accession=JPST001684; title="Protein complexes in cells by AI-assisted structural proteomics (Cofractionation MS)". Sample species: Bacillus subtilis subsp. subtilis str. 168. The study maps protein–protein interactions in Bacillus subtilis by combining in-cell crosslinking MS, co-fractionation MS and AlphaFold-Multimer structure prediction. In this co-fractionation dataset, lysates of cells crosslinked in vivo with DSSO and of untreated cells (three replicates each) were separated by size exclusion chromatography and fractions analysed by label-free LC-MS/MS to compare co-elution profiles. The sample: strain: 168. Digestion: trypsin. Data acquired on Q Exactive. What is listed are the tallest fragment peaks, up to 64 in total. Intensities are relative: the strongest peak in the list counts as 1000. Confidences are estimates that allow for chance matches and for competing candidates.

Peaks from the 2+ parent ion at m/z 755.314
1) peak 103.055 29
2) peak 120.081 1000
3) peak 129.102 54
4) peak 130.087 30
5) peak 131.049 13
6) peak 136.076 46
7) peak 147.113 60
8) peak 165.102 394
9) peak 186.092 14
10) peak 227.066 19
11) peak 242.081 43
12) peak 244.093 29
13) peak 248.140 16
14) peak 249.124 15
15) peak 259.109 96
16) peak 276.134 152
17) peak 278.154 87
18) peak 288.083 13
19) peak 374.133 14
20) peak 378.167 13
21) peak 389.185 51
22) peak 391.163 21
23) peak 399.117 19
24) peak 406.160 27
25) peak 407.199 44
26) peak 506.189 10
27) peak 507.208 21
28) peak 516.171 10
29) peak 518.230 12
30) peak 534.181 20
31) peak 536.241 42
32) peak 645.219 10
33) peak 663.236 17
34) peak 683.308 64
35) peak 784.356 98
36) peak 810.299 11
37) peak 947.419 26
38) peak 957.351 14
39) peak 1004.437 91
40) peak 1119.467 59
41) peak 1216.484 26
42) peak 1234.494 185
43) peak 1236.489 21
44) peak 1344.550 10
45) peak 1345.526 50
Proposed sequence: FQDN(deam)GYTFEEMK 99%
Molecular formula: C67H92N14O24S
Theoretical neutral mass: 1508.6130 Da
Intensity explained: 78%
Cleavages seen: 10 of 11
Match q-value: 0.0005
Fragment assignments: 120.081: immonium F | 129.102: y1-H2O | 130.087: y1-NH3 | 136.076: immonium Y | 147.113: y1 | 244.093: int(QD) | 248.140: a2 | 249.124: int(TF) | 259.109: b2-NH3 | 276.134: b2 | 278.154: y2 | 288.083: int(DN(deam)G) | 374.133: b3-NH3 | 378.167: int(TFE) | 389.185: y3-H2O | 391.163: b3 | 406.160: int(FEE) | 407.199: y3 | 506.189: b4 | 507.208: int(TFEE) | 518.230: y4-H2O | 536.241: y4 | 683.308: y5 | 784.356: y6 | 810.299: b7-NH3 | 947.419: y7 | 1004.437: y8 | 1119.467: y9 | 1216.484: y10-H2O | 1234.494: y10 | 1344.550: y11-H2O